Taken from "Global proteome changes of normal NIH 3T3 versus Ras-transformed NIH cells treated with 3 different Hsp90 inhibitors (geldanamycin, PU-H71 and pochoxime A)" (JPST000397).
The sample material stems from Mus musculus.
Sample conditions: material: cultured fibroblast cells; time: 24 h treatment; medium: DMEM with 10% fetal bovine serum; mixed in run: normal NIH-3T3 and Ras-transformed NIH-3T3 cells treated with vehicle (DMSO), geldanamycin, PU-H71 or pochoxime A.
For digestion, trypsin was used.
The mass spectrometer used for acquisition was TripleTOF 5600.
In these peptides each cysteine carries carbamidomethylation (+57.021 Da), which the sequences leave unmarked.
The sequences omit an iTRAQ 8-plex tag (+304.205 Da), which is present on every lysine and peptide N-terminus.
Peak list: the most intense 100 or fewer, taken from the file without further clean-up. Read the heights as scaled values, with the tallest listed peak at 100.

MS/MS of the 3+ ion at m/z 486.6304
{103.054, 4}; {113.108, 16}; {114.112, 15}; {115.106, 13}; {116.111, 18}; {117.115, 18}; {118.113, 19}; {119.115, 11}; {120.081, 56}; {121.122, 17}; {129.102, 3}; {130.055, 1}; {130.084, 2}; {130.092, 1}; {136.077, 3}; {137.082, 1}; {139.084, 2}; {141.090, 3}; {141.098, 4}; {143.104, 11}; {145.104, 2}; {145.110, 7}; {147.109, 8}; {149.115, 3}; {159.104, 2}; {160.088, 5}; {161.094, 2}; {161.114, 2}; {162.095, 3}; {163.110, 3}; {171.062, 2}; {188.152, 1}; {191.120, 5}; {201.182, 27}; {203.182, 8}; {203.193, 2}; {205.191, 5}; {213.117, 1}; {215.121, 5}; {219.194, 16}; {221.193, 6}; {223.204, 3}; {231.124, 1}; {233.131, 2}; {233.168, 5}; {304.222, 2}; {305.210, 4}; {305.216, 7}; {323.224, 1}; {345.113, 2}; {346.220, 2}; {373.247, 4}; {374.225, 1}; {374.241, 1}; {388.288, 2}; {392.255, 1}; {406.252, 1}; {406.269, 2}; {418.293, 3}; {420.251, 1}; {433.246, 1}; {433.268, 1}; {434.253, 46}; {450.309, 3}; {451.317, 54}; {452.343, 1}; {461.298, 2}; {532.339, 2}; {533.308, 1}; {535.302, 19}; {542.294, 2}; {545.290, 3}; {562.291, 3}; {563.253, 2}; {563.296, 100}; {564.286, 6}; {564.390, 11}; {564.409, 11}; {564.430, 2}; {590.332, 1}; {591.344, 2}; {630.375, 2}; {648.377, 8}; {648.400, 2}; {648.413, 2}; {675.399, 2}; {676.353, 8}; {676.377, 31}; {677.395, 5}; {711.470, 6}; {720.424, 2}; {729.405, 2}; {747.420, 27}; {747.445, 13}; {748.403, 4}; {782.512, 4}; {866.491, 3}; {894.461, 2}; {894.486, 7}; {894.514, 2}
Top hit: EEIAFLK
Assignment confidence: probable
Modified residues: only the fixed ones
Error: -3.9 ppm
Bonds covered: 6 of 6
Neutral mass: 1456.869 Da
Order not shown by the fragments: none
Assignments: tag reporter (113.108), tag reporter (114.112), tag reporter (115.106), tag reporter (116.111), tag reporter (117.115), tag reporter (118.113), tag reporter (119.115), tag reporter (121.122), tag ion (305.210), b1 (434.253), y1 (451.317), a2 (535.302), b2-H2O (545.290), b2 (563.296), y2 (564.409), a3 (648.377), b3 (676.377), y3 (711.470), b4-H2O (729.405), b4 (747.420), y4 (782.512), a5 (866.491), b5 (894.486)